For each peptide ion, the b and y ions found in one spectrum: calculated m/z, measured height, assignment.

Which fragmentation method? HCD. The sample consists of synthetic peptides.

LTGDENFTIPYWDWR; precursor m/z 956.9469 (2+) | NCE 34
m_z:175.119; ab:12; id:y1
m_z:215.139; ab:7; id:b2
m_z:361.198; ab:93; id:y2
m_z:387.187; ab:5; id:b4
m_z:476.225; ab:7; id:y3
m_z:516.230; ab:5; id:b5
m_z:630.273; ab:3; id:b6
m_z:662.305; ab:5; id:y4
m_z:777.341; ab:3; id:b7
m_z:825.368; ab:5; id:y5
m_z:878.389; ab:1; id:b8
m_z:922.421; ab:100; id:y6
m_z:1035.505; ab:15; id:y7
m_z:1136.552; ab:22; id:y8
m_z:1283.621; ab:10; id:y9
m_z:1397.664; ab:8; id:y10
m_z:1526.706; ab:2; id:y11
m_z:1698.755; ab:1; id:y13

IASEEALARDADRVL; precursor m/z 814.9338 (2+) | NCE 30
m_z:132.102; ab:2; id:y1
m_z:185.128; ab:8; id:b2
m_z:231.170; ab:4; id:y2
m_z:272.160; ab:12; id:b3
m_z:387.271; ab:63; id:y3
m_z:530.246; ab:5; id:b5
m_z:550.315; ab:28; id:y10^2
m_z:573.336; ab:44; id:y5
m_z:601.283; ab:6; id:b6
m_z:614.836; ab:19; id:y11^2
m_z:688.362; ab:8; id:y6
m_z:699.852; ab:55; id:b13^2
m_z:722.873; ab:5; id:y13^2
m_z:749.386; ab:19; id:b14^2
m_z:758.392; ab:100; id:y14^2
m_z:785.404; ab:6; id:b8
m_z:941.505; ab:4; id:b9
m_z:1056.532; ab:25; id:b10
m_z:1242.596; ab:36; id:b12

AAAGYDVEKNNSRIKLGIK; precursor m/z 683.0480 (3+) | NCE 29
m_z:136.074; ab:14; id:imm(Y)
m_z:143.081; ab:71; id:b2
m_z:147.113; ab:20; id:y1
m_z:214.119; ab:20; id:b3
m_z:260.197; ab:4; id:y2
m_z:271.140; ab:16; id:b4
m_z:317.218; ab:10; id:y3
m_z:430.302; ab:7; id:y4
m_z:434.203; ab:5; id:b5
m_z:514.832; ab:1; id:y9^2
m_z:549.230; ab:4; id:b6
m_z:558.397; ab:2; id:y5
m_z:571.854; ab:8; id:y10^2
m_z:635.901; ab:26; id:y11^2
m_z:648.299; ab:2; id:b7
m_z:671.481; ab:2; id:y6
m_z:700.423; ab:36; id:y12^2
m_z:749.957; ab:46; id:y13^2
m_z:807.470; ab:88; id:y14^2
m_z:809.421; ab:3; id:b15^2
m_z:865.963; ab:5; id:b16^2
m_z:889.002; ab:47; id:y15^2
m_z:894.474; ab:4; id:b17^2
m_z:905.436; ab:2; id:b9
m_z:917.513; ab:94; id:y16^2
m_z:951.016; ab:12; id:b18^2
m_z:953.031; ab:100; id:y17^2
m_z:988.550; ab:8; id:y18^2
m_z:1142.700; ab:4; id:y10
m_z:1270.795; ab:1; id:y11

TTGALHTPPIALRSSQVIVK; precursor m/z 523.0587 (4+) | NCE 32
m_z:147.113; ab:31; id:y1
m_z:203.103; ab:29; id:b2
m_z:246.181; ab:29; id:y2
m_z:291.156; ab:2; id:b6^2
m_z:359.265; ab:5; id:y3
m_z:390.206; ab:2; id:b8^2
m_z:437.610; ab:3; id:y12^3
m_z:469.961; ab:27; id:y13^3
m_z:549.330; ab:14; id:y15^3
m_z:550.843; ab:11; id:y10^2
m_z:581.304; ab:8; id:b6
m_z:587.024; ab:2; id:y16^3
m_z:607.385; ab:3; id:y11^2
m_z:629.711; ab:69; id:y18^3
m_z:655.911; ab:29; id:y12^2
m_z:663.393; ab:34; id:y19^3
m_z:704.438; ab:100; id:y13^2
m_z:754.962; ab:39; id:y14^2
m_z:816.447; ab:6; id:b16^2
m_z:823.491; ab:13; id:y15^2

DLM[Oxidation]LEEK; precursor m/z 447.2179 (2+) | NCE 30
m_z:147.113; ab:15; id:y1
m_z:229.118; ab:23; id:b2
m_z:276.155; ab:31; id:y2
m_z:333.162; ab:3; id:y5^2
m_z:376.154; ab:21; id:b3
m_z:389.704; ab:8; id:y6^2
m_z:405.198; ab:17; id:y3
m_z:489.238; ab:2; id:b4
m_z:518.282; ab:57; id:y4
m_z:665.317; ab:100; id:y5
m_z:778.401; ab:1; id:y6

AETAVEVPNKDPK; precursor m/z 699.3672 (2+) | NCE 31
m_z:147.113; ab:24; id:y1
m_z:201.087; ab:14; id:b2
m_z:244.166; ab:100; id:y2
m_z:302.135; ab:9; id:b3
m_z:373.172; ab:17; id:b4
m_z:472.240; ab:6; id:b5
m_z:601.283; ab:9; id:b6
m_z:698.383; ab:26; id:y6
m_z:700.351; ab:17; id:b7
m_z:797.452; ab:8; id:y7
m_z:926.494; ab:24; id:y8
m_z:1025.563; ab:7; id:y9
m_z:1154.569; ab:32; id:b11

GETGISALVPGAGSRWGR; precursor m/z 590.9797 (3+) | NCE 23
m_z:175.119; ab:1; id:y1
m_z:187.071; ab:7; id:b2
m_z:288.119; ab:4; id:b3
m_z:345.140; ab:5; id:b4
m_z:458.225; ab:10; id:b5
m_z:472.246; ab:11; id:y9^2
m_z:521.781; ab:12; id:y10^2
m_z:545.257; ab:2; id:b6
m_z:578.323; ab:23; id:y11^2
m_z:613.841; ab:22; id:y12^2
m_z:616.294; ab:2; id:b7
m_z:657.357; ab:100; id:y13^2
m_z:713.899; ab:10; id:y14^2
m_z:729.378; ab:1; id:b8
m_z:742.410; ab:22; id:y15^2
m_z:792.934; ab:17; id:y16^2
m_z:828.446; ab:1; id:b9
m_z:943.486; ab:1; id:y9

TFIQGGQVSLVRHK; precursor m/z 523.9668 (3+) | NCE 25
m_z:147.113; ab:4; id:y1
m_z:249.123; ab:33; id:b2
m_z:284.172; ab:1; id:y2
m_z:362.207; ab:5; id:b3
m_z:419.767; ab:1; id:y7^2
m_z:440.273; ab:2; id:y3
m_z:512.307; ab:3; id:y9^2
m_z:539.341; ab:2; id:y4
m_z:540.817; ab:29; id:y10^2
m_z:604.309; ab:1; id:b6
m_z:604.847; ab:46; id:y11^2
m_z:643.864; ab:3; id:b12^2
m_z:661.389; ab:100; id:y12^2
m_z:712.394; ab:1; id:b13^2
m_z:732.367; ab:1; id:b7
m_z:734.923; ab:5; id:y13^2
m_z:739.457; ab:3; id:y6
m_z:838.526; ab:1; id:y7
m_z:1080.627; ab:1; id:y10

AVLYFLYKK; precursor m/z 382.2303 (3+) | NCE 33
m_z:147.113; ab:56; id:y1
m_z:171.113; ab:39; id:b2
m_z:275.208; ab:78; id:y2
m_z:276.181; ab:4; id:y4^2
m_z:284.197; ab:6; id:b3
m_z:349.715; ab:6; id:y5^2
m_z:431.247; ab:8; id:y6^2
m_z:438.271; ab:79; id:y3
m_z:551.355; ab:55; id:y4
m_z:698.424; ab:100; id:y5
m_z:861.487; ab:46; id:y6
m_z:974.571; ab:4; id:y7

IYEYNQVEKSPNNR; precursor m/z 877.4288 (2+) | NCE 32
m_z:175.119; ab:12; id:y1
m_z:277.155; ab:66; id:b2
m_z:289.162; ab:6; id:y2
m_z:403.205; ab:3; id:y3
m_z:406.197; ab:48; id:b3
m_z:500.258; ab:82; id:y4
m_z:536.281; ab:5; id:y9^2
m_z:569.261; ab:9; id:b4
m_z:587.290; ab:100; id:y5
m_z:593.302; ab:17; id:y10^2
m_z:674.834; ab:36; id:y11^2
m_z:683.304; ab:8; id:b5
m_z:715.385; ab:60; id:y6
m_z:739.355; ab:32; id:y12^2
m_z:811.362; ab:9; id:b6
m_z:820.887; ab:30; id:y13^2
m_z:844.427; ab:100; id:y7
m_z:910.430; ab:7; id:b7
m_z:943.496; ab:71; id:y8
m_z:1039.473; ab:3; id:b8
m_z:1071.554; ab:35; id:y9
m_z:1167.568; ab:2; id:b9
m_z:1185.597; ab:50; id:y10
m_z:1254.600; ab:8; id:b10
m_z:1348.660; ab:26; id:y11
m_z:1477.703; ab:20; id:y12
m_z:1640.766; ab:3; id:y13